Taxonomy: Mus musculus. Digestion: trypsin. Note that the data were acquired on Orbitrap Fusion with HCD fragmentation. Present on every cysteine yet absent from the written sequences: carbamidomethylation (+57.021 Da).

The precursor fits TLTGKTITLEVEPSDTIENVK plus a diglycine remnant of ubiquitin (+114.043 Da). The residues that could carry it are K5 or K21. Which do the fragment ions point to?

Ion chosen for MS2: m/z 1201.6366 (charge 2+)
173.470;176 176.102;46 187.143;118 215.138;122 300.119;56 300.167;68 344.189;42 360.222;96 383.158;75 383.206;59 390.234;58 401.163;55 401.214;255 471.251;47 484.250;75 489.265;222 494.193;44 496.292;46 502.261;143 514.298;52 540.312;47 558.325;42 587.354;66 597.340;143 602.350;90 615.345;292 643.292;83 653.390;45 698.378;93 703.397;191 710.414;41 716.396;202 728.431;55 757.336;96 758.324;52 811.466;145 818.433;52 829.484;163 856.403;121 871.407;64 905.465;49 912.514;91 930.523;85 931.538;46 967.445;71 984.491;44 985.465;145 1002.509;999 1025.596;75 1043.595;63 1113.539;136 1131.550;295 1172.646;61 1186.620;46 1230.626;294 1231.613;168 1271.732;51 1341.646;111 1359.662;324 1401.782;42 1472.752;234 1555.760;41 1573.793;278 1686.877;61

The site turns out to be K5: TLTGK[+114.0429]TITLEVEPSDTIENVK. The signal assigned to y9 at 1002.509, y10 at 1131.550 and y12 at 1359.662 is compatible with K5 and not with K21.

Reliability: very high
Ion assignments: {"187.143": "a2", "215.138": "b2", "300.119": "int. PSD", "300.167": "int. GK[+114.0429]", "360.222": "y3", "383.206": "int. TGK[+114.0429]-H2O", "401.163": "int. PSDT", "401.214": "int. TGK[+114.0429]", "471.251": "y4-H2O", "489.265": "y4", "502.261": "int. TGK[+114.0429]T", "514.298": "int. LTGK[+114.0429]", "558.325": "int. K[+114.0429]TIT", "587.354": "a5", "597.340": "b5-H2O", "602.350": "y5", "615.345": "b5", "643.292": "int. PSDTIE", "698.378": "b6-H2O", "703.397": "y6", "716.396": "b6", "811.466": "b7-H2O", "818.433": "y7", "829.484": "b7", "905.465": "y8", "912.514": "b8-H2O", "930.523": "b8", "984.491": "y9-H2O", "1002.509": "y9", "1025.596": "b9-H2O", "1043.595": "b9", "1113.539": "y10-H2O", "1131.550": "y10", "1172.646": "b10", "1230.626": "y11", "1271.732": "b11", "1341.646": "y12-H2O", "1359.662": "y12", "1472.752": "y13", "1573.793": "y14", "1686.877": "y15"}